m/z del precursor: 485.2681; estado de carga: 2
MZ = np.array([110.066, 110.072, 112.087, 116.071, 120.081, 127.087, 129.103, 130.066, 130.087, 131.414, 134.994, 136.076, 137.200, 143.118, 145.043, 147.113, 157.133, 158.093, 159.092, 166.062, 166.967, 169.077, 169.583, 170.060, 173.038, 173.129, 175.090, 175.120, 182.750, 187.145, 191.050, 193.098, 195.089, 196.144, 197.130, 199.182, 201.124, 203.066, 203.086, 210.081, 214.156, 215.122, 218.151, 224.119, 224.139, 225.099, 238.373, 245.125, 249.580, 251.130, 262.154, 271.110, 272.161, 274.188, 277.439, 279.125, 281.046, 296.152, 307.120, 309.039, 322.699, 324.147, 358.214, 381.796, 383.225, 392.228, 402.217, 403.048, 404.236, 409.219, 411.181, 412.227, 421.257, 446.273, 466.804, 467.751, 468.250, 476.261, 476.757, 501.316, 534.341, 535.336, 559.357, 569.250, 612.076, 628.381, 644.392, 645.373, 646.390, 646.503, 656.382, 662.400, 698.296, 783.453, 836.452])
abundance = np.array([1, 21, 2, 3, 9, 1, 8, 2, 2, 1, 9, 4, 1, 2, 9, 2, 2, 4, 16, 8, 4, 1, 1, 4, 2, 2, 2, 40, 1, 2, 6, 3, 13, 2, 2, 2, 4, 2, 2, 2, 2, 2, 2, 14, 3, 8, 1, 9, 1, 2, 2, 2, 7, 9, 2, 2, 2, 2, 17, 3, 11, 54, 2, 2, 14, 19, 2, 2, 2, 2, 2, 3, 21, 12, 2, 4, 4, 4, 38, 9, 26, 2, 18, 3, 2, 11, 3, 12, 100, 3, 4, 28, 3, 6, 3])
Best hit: WHSLALSR - 99%
Calculated mass: 968.5192 Da
Backbone bonds with an ion: 6 of 7
Measured neutral mass: 968.522 Da
Stretches of unproven order: A5-L6
Assignments: 110.07: immonium H; 112.09: immonium R-NH3; 158.09: y1-NH3+; 159.09: immonium W; 173.13: internal SL-CO; 175.12: y1+; 201.12: internal SL; 225.10: internal HS; 245.13: y2-NH3+; 262.15: y2+; 272.16: internal SLA; 296.15: a2+; 324.15: b2+; 358.21: y3-NH3+; 383.23: y7-H2O++; 392.23: y7++; 409.22: internal HSLA; 411.18: b3+; 446.27: y4+; 476.26: p-H2O++; 476.76: p-NH3++; 559.36: y5+; 628.38: y6-H2O+; 646.39: y6+; 783.45: y7+

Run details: The sample was sourced from Homo sapiens. MS/MS fragmentation: HCD.